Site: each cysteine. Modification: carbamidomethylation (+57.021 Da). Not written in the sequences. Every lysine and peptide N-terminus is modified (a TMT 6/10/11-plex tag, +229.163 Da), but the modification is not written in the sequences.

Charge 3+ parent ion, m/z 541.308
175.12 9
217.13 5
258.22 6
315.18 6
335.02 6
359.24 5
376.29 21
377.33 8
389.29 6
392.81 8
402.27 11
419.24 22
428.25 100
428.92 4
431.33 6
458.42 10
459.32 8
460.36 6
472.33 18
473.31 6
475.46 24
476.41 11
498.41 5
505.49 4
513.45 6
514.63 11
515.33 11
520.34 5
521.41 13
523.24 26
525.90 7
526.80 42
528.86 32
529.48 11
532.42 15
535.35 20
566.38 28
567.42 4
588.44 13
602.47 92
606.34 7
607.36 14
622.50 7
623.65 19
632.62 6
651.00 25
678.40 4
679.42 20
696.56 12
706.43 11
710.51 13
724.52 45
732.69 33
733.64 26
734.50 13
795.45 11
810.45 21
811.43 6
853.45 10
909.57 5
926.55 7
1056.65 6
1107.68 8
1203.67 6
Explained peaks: 175.12 is y1+; 419.24 is y3+; 566.38 is y4+; 679.42 is y5+; 810.45 is y6+; 909.57 is y7+; 1107.68 is y9+; 632.62 is y10++; 359.24 is b1+; 515.33 is b2+; 258.22 is b2++; 472.33 is b6++; 1056.65 is b7+; 528.86 is b7++; 1203.67 is b8+; 602.47 is b8++; 651.00 is b9++; 724.52 is b10++; 402.27 is y3-NH3+; 498.41 is b2-NH3+; 926.55 is b6-NH3+; 535.35 is parent-H2O+++; 567.42 is y4+ M+1; 811.43 is y6+ M+1
Suggested sequence: ERPTVMLFPFR (99%)
PTMs: only the fixed ones
Molecular formula: C73[13C]4H121N18[15N]O17S
Matched intensity: 42%
Backbone bonds with an ion: 9 of 10
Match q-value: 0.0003
Precursor neutral mass: 1620.902 Da

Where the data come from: The sample was prepared from Homo sapiens. Sample details: run type: fraction series; strain: Jurkat; material: cells; health: T-cell acute lymphoblastic leukemia cell line; time: 4 hours; tmt channels: vehicle (DMSO) x3, ALV1 1 µM, ALV2 1 µM; fraction: 23. Protein cleavage by trypsin. Instrument: Orbitrap Fusion Lumos; fragmentation: CID. Expect fragment mass errors of up to 0.5 m/z.